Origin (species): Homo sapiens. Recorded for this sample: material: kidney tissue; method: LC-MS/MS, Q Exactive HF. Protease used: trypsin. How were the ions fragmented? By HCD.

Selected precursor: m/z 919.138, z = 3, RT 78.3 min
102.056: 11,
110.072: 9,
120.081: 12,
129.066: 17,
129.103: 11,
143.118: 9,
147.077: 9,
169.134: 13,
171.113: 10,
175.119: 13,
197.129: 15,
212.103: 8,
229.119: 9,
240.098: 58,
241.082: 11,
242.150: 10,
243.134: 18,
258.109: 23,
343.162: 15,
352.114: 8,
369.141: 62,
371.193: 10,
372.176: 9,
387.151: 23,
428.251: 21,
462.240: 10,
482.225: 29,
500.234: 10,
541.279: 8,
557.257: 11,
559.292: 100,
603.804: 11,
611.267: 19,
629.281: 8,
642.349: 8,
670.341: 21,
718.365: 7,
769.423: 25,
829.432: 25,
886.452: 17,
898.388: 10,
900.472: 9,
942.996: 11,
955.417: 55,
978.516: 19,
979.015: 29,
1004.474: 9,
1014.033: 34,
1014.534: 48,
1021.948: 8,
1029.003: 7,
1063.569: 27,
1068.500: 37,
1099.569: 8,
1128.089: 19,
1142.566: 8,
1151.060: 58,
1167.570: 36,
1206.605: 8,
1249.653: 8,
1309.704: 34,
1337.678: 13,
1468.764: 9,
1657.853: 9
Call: EQELEVAAINPNHPLAQMPLPPSMK selected as M+1
ID confidence: 90%
Calculated monoisotopic mass: 2753.3881 Da | Bond coverage: 15 of 24 | Measured neutral mass: 2754.392 Da (M+1 peak) | Stretches of unproven order: E1-Q2, P11-H13, P14-L15, A16-Q17, P19-L20, P22-K25
What each peak is: 462.240 y4+ | 559.292 y5+ | 769.423 y7+ | 900.472 y8+ | 1099.569 y10+ | 1309.704 y12+ | 1657.853 y15+ | 829.432 y15++ | 886.452 y16++ | 942.996 y17++ | 978.516 y18++ | 1014.033 y19++ | 1063.569 y20++ | 1128.089 y21++ | 258.109 b2+ | 387.151 b3+ | 500.234 b4+ | 629.281 b5+ | 129.103 y1-H2O+ | 541.279 y5-H2O+ | 240.098 b2-H2O+ | 241.082 b2-NH3+ | 369.141 b3-H2O+ | 482.225 b4-H2O+ | 611.267 b5-H2O+ | 102.056 a1+ | 143.118 internal VA-CO | 171.113 internal VA | 212.103 internal NP | 229.119 internal EV | 242.150 internal VAA | 243.134 internal EL | 371.193 internal QEL | 372.176 internal ELE | 110.072 immonium H | 979.015 y18++ iso1 | 1014.534 y19++ iso1